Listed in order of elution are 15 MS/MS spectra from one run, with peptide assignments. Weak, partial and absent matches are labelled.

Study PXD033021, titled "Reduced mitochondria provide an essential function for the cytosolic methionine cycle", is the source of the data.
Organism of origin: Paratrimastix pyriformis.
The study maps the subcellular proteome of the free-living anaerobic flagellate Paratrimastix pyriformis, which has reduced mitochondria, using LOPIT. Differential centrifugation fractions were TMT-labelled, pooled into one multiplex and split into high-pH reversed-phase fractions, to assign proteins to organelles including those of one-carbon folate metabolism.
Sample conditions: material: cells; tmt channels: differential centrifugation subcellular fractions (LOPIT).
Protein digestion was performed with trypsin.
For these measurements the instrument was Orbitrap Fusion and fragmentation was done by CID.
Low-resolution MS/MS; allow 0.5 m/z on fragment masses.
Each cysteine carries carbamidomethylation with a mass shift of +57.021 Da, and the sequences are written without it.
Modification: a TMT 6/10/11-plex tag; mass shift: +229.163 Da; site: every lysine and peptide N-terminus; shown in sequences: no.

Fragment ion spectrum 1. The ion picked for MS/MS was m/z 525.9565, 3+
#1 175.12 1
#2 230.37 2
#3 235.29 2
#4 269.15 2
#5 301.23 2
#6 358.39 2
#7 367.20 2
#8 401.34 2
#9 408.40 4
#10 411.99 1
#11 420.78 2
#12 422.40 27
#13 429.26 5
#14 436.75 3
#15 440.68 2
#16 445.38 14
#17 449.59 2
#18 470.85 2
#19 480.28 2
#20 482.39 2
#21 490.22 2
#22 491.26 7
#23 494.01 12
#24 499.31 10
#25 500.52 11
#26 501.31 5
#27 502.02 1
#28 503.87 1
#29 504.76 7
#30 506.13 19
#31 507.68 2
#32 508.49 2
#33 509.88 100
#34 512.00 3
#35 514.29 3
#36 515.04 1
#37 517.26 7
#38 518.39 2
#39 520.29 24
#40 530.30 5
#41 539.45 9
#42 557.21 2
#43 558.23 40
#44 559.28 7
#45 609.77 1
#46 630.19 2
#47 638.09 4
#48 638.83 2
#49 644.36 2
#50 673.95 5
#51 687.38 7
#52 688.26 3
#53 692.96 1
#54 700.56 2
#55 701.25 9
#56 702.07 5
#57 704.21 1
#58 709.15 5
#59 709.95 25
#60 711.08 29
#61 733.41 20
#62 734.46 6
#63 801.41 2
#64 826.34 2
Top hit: AGAEERPHPLGGR (prob. 99%)
Chemical formula: C64[13C]4H111N22[15N]O20 | Precursor error: -0.2 ppm | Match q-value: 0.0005
Fragment ions: 499.31 (y5); 733.41 (y7); 367.20 (y7²⁺); 445.38 (y8²⁺); 509.88 (y9²⁺); 301.23 (b1); 429.26 (b3); 558.23 (b4); 687.38 (b5); 422.40 (b6²⁺); 539.45 (b8²⁺); 644.36 (b10²⁺); 701.25 (b12²⁺); 520.29 (precursor-H2O³⁺); 559.28 (b4 iso1); 688.26 (b5 iso1); 734.46 (y7 iso1)

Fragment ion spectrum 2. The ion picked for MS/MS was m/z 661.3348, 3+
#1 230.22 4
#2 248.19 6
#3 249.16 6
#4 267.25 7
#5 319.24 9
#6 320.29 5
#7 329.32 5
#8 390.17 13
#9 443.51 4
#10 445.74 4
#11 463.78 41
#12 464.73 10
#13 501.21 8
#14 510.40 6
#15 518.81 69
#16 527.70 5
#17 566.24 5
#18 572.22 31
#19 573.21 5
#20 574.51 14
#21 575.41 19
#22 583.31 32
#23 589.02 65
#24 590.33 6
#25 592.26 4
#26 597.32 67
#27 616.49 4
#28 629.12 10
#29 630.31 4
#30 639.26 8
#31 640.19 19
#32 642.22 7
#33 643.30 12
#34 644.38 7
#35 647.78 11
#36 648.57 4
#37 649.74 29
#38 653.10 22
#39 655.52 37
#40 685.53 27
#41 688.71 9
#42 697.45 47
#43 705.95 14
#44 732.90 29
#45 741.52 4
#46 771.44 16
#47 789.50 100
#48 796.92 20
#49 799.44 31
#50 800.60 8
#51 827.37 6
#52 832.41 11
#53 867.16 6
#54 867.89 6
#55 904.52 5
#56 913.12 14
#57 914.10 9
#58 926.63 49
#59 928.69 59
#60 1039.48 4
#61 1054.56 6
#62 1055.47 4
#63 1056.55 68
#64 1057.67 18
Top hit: VNELNEQHEAAQASGR (prob. 99%)
Chemical formula: C78[13C]4H133N26[15N]O30 | Precursor error: +0.5 ppm | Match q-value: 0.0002
Fragment ions: 319.24 (y3); 390.17 (y4); 789.50 (y8); 926.63 (y9); 463.78 (y9²⁺); 1054.56 (y10); 592.26 (y11²⁺); 649.74 (y12²⁺); 705.95 (y13²⁺); 827.37 (y15²⁺); 329.32 (b1); 443.51 (b2); 572.22 (b3); 685.53 (b4); 799.44 (b5); 928.69 (b6); 1056.55 (b7); 597.32 (b8²⁺); 697.45 (b10²⁺); 732.90 (b11²⁺); 796.92 (b12²⁺); 832.41 (b13²⁺); 904.52 (b15²⁺); 501.21 (y5-NH3); 643.30 (y7-NH3); 1039.48 (b7-NH3); 653.10 (b9-H2O²⁺); 771.44 (a5 or y8-H2O); 655.52 (precursor-H2O³⁺); 573.21 (b3 iso1); 644.38 (y7-NH3 iso1); 800.60 (b5 iso1); 1055.47 (y10 iso1); 1057.67 (b7 iso1)

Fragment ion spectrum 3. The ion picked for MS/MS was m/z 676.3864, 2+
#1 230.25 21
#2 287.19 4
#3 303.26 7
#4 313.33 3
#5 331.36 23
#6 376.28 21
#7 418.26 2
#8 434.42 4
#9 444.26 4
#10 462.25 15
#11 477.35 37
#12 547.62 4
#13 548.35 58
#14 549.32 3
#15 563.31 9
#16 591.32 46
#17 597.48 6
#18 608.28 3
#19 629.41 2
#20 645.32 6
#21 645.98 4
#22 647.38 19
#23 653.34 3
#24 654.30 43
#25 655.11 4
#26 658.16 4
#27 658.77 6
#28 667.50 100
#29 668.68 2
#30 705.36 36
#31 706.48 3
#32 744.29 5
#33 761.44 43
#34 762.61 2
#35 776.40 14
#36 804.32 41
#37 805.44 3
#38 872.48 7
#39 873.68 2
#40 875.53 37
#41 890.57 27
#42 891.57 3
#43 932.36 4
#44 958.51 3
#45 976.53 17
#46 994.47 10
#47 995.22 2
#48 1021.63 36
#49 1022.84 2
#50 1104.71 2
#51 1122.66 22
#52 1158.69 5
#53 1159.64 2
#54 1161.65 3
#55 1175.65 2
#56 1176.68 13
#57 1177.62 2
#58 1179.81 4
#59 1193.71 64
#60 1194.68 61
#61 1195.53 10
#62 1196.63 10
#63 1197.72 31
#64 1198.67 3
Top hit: TMENVATK (prob. 99%)
Chemical formula: C52[13C]8H104N12[15N]2O18S | Precursor error: -0.0 ppm | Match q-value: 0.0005
Fragment ions: 376.28 (y1); 477.35 (y2); 548.35 (y3); 647.38 (y4); 761.44 (y5); 890.57 (y6); 1021.63 (y7); 331.36 (b1); 462.25 (b2); 591.32 (b3); 705.36 (b4); 804.32 (b5); 875.53 (b6); 976.53 (b7); 629.41 (y4-H2O); 872.48 (y6-H2O); 444.26 (b2-H2O); 958.51 (b7-H2O); 303.26 (a1); 434.42 (a2); 563.31 (a3); 776.40 (a5); 667.50 (precursor-H2O²⁺); 549.32 (y3 iso1); 706.48 (b4 iso1); 762.61 (y5 iso1); 805.44 (b5 iso1); 873.68 (y6-H2O iso1); 891.57 (y6 iso1)

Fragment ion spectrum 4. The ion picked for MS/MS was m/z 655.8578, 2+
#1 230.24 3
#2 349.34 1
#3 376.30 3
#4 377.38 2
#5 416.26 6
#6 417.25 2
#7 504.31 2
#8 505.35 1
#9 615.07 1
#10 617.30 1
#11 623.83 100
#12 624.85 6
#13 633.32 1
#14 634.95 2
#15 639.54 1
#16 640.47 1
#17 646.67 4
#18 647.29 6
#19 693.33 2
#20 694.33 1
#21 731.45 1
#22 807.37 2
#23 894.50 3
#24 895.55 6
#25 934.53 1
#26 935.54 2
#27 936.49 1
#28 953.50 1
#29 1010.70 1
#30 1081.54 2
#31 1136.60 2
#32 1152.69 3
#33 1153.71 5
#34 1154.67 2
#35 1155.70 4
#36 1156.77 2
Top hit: FM[+15.9949]QGVQSIR (prob. 65%)
Fragment ions: 1136.60 (b8)

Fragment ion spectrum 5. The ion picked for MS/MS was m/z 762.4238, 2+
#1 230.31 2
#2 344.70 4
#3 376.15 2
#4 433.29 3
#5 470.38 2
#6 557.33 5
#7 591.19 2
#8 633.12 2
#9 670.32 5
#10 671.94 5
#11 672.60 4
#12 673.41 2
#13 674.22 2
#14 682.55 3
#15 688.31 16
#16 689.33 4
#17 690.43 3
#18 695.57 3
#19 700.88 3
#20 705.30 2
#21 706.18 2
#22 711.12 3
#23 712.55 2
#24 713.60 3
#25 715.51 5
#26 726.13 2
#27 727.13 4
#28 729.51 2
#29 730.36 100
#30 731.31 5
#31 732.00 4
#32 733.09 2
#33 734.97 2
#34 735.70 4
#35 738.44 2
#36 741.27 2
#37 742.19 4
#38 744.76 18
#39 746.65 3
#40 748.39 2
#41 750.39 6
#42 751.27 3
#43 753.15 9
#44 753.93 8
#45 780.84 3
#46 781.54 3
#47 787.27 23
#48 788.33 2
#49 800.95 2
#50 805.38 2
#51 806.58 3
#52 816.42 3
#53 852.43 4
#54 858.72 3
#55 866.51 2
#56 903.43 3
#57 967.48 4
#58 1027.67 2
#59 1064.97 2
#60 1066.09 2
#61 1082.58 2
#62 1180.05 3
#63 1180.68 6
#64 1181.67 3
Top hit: IVDDSEIM[+15.9949]K (prob. 90%)
Chemical formula: C60[13C]8H116N12[15N]2O22S | Precursor error: +0.8 ppm | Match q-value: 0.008
Fragment ions: 852.43 (y5); 967.48 (y6); 1082.58 (y7); 557.33 (b3); 748.39 (y4-NH3); 753.15 (precursor-H2O²⁺)

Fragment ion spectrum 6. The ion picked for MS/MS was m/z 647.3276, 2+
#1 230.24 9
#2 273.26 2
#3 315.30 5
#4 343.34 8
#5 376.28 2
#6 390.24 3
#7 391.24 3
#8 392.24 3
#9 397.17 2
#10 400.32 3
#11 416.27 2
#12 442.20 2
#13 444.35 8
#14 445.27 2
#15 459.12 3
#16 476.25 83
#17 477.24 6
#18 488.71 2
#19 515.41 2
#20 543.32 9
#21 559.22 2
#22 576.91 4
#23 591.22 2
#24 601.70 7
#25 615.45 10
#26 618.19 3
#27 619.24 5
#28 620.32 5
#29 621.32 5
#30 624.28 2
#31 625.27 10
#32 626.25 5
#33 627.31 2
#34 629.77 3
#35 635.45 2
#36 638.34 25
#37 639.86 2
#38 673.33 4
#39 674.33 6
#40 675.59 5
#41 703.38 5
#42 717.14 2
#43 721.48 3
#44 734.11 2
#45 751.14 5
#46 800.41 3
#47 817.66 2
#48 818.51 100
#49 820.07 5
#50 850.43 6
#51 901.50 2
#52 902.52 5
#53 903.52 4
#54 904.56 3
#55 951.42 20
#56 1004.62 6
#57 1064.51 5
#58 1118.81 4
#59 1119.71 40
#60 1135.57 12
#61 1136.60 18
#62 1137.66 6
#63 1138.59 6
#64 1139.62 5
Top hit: LTVCDWDR (prob. 99%)
Chemical formula: C53[13C]4H89N14[15N]O17S | Precursor error: +1.6 ppm | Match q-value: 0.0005
Fragment ions: 476.25 (y3); 591.22 (y4); 376.28 (y5²⁺); 850.43 (y6); 951.42 (y7); 343.34 (b1); 444.35 (b2); 543.32 (b3); 703.38 (b4); 818.51 (b5); 1004.62 (b6); 1119.71 (b7); 273.26 (y2-NH3); 800.41 (b5-H2O); 315.30 (a1); 515.41 (a3); 638.34 (precursor-H2O²⁺); 445.27 (b2 iso1); 477.24 (y3 iso1)

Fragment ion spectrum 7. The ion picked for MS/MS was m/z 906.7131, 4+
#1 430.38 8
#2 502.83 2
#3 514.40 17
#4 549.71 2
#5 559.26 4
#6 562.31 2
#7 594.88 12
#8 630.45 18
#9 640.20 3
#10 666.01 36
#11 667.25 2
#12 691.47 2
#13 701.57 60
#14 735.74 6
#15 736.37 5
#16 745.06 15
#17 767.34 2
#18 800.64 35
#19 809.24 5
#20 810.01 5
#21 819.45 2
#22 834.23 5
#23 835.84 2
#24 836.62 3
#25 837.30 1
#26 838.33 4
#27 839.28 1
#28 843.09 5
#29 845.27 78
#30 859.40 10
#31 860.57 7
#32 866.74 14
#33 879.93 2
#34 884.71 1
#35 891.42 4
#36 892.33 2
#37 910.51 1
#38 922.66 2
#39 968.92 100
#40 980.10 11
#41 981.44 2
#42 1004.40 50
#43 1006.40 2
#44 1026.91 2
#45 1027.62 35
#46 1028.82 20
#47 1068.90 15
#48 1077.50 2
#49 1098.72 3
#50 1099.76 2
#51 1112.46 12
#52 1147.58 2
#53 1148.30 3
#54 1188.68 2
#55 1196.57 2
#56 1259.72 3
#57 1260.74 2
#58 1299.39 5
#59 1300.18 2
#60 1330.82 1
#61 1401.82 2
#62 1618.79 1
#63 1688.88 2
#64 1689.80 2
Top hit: ATASTDEVLAAAASEAPATPAAEEAAPAPAEGEK (prob. 90%)
Chemical formula: C149[13C]8H253N37[15N]2O58 | Precursor error: -0.6 ppm | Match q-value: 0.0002
Fragment ions: 562.31 (y3); 691.47 (y4); 859.40 (y6); 430.38 (y6²⁺); 1027.62 (y8); 514.40 (y8²⁺); 1098.72 (y9); 549.71 (y9²⁺); 968.92 (y18²⁺); 1068.90 (y20²⁺); 1112.46 (y21²⁺); 594.88 (b10²⁺); 1259.72 (b11); 630.45 (b11²⁺); 666.01 (b12²⁺); 701.57 (b13²⁺); 745.06 (b14²⁺); 1688.88 (b16); 845.27 (b16²⁺); 1299.39 (b26²⁺); 1004.40 (b8 or y19²⁺); 1099.76 (y9 iso1); 1260.74 (b11 iso1); 1689.80 (b16 iso1)

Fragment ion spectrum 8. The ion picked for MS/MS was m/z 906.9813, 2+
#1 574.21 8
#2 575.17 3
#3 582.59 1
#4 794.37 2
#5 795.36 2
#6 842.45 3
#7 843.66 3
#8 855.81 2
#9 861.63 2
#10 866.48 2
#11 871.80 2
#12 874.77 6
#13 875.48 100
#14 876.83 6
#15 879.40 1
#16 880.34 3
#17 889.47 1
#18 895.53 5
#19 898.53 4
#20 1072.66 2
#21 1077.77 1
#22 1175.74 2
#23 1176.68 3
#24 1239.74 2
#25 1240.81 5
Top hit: TQDYGLPFM[+15.9949]QLVR (prob. 60%)
Fragment ions: 1239.74 (y10); 574.21 (b3); 794.37 (b5); 575.17 (b3 iso1)

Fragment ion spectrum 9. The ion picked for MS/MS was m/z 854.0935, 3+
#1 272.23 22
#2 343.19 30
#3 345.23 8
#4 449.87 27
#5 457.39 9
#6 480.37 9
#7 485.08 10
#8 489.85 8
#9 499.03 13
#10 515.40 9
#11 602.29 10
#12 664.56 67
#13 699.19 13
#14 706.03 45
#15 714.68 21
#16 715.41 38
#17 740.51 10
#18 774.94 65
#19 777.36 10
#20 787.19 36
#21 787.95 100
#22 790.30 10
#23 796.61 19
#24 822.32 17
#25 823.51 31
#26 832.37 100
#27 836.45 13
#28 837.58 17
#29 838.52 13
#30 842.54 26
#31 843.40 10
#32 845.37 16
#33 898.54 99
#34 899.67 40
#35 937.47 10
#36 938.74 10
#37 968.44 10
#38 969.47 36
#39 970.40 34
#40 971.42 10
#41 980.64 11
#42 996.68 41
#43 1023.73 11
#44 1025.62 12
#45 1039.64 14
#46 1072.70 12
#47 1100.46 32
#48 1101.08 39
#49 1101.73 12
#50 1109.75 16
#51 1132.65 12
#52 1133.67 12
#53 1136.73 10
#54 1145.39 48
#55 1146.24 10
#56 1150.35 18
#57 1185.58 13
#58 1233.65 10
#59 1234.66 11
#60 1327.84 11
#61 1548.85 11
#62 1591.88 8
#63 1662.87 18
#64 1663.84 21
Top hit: DALTFCLNYTYAPQASTAAPR (prob. 99%)
Chemical formula: C111[13C]4H175N28[15N]O35S | Precursor error: -1.7 ppm | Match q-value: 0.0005
Fragment ions: 272.23 (y2); 343.19 (y3); 515.40 (y5); 602.29 (y6); 898.54 (y9); 449.87 (y9²⁺); 969.47 (y10); 1132.65 (y11); 1233.65 (y12); 699.19 (y13²⁺); 345.23 (b1); 777.36 (b5); 937.47 (b6); 1327.84 (b9); 664.56 (b9²⁺); 1591.88 (b11); 796.61 (b11²⁺); 1662.87 (b12); 832.37 (b12²⁺); 1023.73 (b16²⁺); 1109.75 (b18²⁺); 1145.39 (b19²⁺); 706.03 (b10-H2O²⁺); 899.67 (y9 iso1); 1663.84 (b12 iso1)

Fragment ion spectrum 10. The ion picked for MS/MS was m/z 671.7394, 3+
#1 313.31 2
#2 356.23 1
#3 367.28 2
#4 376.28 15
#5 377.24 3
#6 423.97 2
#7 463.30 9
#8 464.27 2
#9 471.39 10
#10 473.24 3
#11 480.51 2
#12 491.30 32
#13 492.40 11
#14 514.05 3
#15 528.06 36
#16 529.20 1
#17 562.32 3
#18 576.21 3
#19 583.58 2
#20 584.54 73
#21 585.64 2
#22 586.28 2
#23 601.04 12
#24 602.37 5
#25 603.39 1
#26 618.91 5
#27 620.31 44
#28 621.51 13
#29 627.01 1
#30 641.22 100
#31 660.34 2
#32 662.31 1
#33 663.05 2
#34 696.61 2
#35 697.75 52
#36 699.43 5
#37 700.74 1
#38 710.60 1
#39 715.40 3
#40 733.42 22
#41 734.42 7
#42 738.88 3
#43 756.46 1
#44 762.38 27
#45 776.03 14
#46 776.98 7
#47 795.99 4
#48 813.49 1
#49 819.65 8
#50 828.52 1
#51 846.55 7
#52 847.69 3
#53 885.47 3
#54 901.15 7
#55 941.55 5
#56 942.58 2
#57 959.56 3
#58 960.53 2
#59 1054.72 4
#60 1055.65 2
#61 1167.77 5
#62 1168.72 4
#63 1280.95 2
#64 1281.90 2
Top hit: IDQINQILILEDK (prob. 99%)
Chemical formula: C85[13C]8H159N19[15N]2O27 | Precursor error: +2.0 ppm | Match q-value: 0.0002
Fragment ions: 376.28 (y1); 491.30 (y2); 620.31 (y3); 733.42 (y4); 846.55 (y5); 959.56 (y6); 480.51 (y6²⁺); 601.04 (y8²⁺); 586.28 (b3); 699.43 (b4); 813.49 (b5); 941.55 (b6); 528.06 (b7²⁺); 1167.77 (b8); 584.54 (b8²⁺); 641.22 (b9²⁺); 697.75 (b10²⁺); 762.38 (b11²⁺); 819.65 (b12²⁺); 473.24 (y2-H2O); 602.37 (y3-H2O); 715.40 (y4-H2O); 471.39 (b6²⁺ or y6-H2O²⁺); 377.24 (y1 iso1); 492.40 (y2 iso1); 603.39 (y3-H2O iso1); 621.51 (y3 iso1); 734.42 (y4 iso1); 847.69 (y5 iso1); 960.53 (y6 iso1); 1168.72 (b8 iso1)

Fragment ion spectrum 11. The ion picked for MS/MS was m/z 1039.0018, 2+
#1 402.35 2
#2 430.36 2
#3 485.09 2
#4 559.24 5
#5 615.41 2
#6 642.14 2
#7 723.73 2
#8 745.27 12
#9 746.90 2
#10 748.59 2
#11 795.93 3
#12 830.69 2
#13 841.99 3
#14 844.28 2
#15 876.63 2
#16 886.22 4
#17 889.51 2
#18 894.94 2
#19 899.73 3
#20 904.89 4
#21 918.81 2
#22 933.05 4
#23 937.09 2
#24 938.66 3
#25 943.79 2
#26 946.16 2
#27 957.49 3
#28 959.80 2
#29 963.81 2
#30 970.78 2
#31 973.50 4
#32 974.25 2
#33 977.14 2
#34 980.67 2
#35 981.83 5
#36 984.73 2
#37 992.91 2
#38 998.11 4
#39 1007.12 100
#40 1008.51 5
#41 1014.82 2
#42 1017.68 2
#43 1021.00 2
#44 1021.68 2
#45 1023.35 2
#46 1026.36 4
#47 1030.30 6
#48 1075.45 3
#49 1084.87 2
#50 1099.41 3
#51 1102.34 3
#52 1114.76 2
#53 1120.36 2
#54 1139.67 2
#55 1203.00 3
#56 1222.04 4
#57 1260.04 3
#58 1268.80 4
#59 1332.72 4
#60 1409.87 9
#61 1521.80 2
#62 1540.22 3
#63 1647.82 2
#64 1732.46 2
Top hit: AEEWEVM[+15.9949]PDLFFYR (prob. 90%)
Chemical formula: C95[13C]4H138N19[15N]O27S | Precursor error: +1.2 ppm | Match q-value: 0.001
Fragment ions: 957.49 (y7); 1647.82 (y12); 559.24 (b3); 973.50 (b6); 1120.36 (b7); 745.27 (y5 or b4)

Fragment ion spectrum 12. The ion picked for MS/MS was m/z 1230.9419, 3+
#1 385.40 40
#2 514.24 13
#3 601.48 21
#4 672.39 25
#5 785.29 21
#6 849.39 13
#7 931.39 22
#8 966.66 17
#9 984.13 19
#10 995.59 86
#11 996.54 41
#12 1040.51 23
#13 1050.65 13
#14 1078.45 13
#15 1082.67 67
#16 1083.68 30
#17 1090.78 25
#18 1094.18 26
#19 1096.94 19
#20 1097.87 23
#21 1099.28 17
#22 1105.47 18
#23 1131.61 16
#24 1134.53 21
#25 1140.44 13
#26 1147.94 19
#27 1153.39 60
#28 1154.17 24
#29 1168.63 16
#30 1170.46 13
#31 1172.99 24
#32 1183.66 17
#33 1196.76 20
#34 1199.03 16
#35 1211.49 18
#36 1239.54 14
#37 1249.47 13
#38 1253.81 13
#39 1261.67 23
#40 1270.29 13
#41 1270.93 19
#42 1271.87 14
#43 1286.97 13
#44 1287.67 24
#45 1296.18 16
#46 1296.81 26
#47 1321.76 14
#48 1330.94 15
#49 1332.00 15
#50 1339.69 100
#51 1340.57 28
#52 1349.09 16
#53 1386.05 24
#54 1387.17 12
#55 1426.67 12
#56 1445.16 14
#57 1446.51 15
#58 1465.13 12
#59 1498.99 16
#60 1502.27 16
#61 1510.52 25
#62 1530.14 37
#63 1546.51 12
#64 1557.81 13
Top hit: APEDCEFCTPQTSDVLLLDTSSPLLASEPLR (prob. 90%)
Chemical formula: C156[13C]4H257N38[15N]O56S2 | Precursor error: +0.8 ppm | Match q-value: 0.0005
Fragment ions: 385.40 (y3); 514.24 (y4); 601.48 (y5); 672.39 (y6); 995.59 (y9); 1082.67 (y10); 1270.93 (y12); 1498.99 (y14); 931.39 (b6); 1078.45 (b7); 1339.69 (b9); 984.13 (b15²⁺); 1040.51 (b16²⁺); 1096.94 (b17²⁺); 1153.39 (b18²⁺); 1211.49 (b19²⁺); 1261.67 (b20²⁺); 1349.09 (b22²⁺); 1510.52 (b25²⁺); 1253.81 (y12-NH3); 1296.18 (b21-H2O²⁺); 996.54 (y9 iso1); 1083.68 (y10 iso1); 1271.87 (y12 iso1); 1340.57 (b9 iso1)

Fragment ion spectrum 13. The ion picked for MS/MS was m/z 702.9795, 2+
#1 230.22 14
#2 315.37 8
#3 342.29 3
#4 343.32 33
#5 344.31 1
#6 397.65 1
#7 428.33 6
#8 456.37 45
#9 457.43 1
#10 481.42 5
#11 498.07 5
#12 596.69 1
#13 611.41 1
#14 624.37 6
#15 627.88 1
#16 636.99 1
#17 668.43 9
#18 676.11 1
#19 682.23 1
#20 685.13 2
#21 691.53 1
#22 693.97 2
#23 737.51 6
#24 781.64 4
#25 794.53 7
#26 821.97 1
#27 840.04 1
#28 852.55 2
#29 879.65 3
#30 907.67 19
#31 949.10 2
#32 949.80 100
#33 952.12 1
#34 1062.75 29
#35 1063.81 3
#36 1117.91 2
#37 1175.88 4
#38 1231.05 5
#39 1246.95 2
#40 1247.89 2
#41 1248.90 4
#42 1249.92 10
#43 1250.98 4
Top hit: LLPALGLPLLR (prob. 99%)
Chemical formula: C65[13C]4H122N15[15N]O14 | Precursor error: +1.0 ppm | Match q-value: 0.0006
Fragment ions: 668.43 (y6); 781.64 (y7); 949.80 (y9); 1062.75 (y10); 343.32 (b1); 456.37 (b2); 624.37 (b4); 737.51 (b5); 794.53 (b6); 907.67 (b7); 1117.91 (b9); 1231.05 (b10); 481.42 (y4-NH3); 315.37 (a1); 428.33 (a2); 879.65 (a7); 693.97 (precursor-H2O²⁺); 457.43 (b2 iso1); 1063.81 (y10 iso1)

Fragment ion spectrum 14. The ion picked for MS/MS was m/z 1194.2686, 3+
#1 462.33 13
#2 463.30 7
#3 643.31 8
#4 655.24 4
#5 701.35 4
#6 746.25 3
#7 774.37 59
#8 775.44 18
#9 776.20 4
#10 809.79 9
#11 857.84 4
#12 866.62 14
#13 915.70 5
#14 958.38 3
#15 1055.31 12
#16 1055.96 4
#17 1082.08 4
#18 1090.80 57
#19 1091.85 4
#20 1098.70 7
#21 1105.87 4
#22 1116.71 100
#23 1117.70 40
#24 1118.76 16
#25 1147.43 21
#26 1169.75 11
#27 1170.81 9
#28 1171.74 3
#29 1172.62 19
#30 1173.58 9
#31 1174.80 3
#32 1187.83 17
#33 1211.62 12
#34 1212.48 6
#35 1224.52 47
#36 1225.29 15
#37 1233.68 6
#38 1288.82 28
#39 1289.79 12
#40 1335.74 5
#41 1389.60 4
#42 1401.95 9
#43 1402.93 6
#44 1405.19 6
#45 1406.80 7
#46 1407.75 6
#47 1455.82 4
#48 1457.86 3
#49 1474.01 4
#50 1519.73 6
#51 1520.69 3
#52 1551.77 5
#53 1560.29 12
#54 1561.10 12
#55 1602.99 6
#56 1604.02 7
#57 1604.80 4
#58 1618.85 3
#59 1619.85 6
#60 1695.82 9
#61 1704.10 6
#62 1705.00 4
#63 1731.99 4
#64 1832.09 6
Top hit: SYYMPPNEPFYIVDYAITAPQSATGISTVR (prob. 90%)
Chemical formula: C162[13C]4H247N36[15N]O49S | Precursor error: +1.1 ppm | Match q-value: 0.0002
Fragment ions: 462.33 (y4); 1116.71 (y11); 1187.83 (y12); 1288.82 (y13); 1401.95 (y14); 643.31 (b3); 774.37 (b4); 1211.62 (b8); 1455.82 (b10); 1618.85 (b11); 1731.99 (b12); 866.62 (b12²⁺); 1090.80 (b16²⁺); 1147.43 (b17²⁺); 1560.29 (b26²⁺); 1604.02 (b27²⁺); 1704.10 (b29²⁺); 1098.70 (y11-H2O); 1169.75 (y12-H2O); 1832.09 (y18-H2O); 1224.52 (b19-H2O²⁺); 1055.31 (b15²⁺ or y20-NH3²⁺); 775.44 (b4 iso1); 1117.70 (y11 iso1); 1170.81 (y12-H2O iso1); 1212.48 (b8 iso1); 1289.79 (y13 iso1); 1402.93 (y14 iso1)

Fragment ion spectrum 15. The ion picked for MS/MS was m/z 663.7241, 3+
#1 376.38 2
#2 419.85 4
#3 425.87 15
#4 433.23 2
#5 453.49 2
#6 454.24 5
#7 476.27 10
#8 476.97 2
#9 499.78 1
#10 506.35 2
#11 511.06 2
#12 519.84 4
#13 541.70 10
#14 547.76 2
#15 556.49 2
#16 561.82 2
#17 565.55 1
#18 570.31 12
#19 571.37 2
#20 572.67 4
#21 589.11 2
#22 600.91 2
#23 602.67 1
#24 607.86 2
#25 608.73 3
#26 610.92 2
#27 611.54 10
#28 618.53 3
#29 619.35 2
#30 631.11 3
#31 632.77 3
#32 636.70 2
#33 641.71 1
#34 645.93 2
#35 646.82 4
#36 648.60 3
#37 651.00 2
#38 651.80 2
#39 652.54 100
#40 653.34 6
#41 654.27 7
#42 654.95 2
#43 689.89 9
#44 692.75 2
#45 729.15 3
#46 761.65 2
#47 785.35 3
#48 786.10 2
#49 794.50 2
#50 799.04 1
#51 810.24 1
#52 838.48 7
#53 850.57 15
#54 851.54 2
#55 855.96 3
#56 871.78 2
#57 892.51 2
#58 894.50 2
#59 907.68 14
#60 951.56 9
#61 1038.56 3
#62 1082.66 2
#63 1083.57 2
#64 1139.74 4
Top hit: FYLANLMGPAAPLLLR (prob. 90%)
Chemical formula: C92[13C]4H154N21[15N]O21S | Precursor error: +1.0 ppm | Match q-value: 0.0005
Fragment ions: 611.54 (y5); 850.57 (y8); 425.87 (y8²⁺); 907.68 (y9); 454.24 (y9²⁺); 1038.56 (y10); 519.84 (y10²⁺); 838.48 (b5); 951.56 (b6); 476.27 (b6²⁺); 541.70 (b7²⁺); 1139.74 (b8); 570.31 (b8²⁺); 689.89 (b11²⁺); 851.54 (y8 iso1)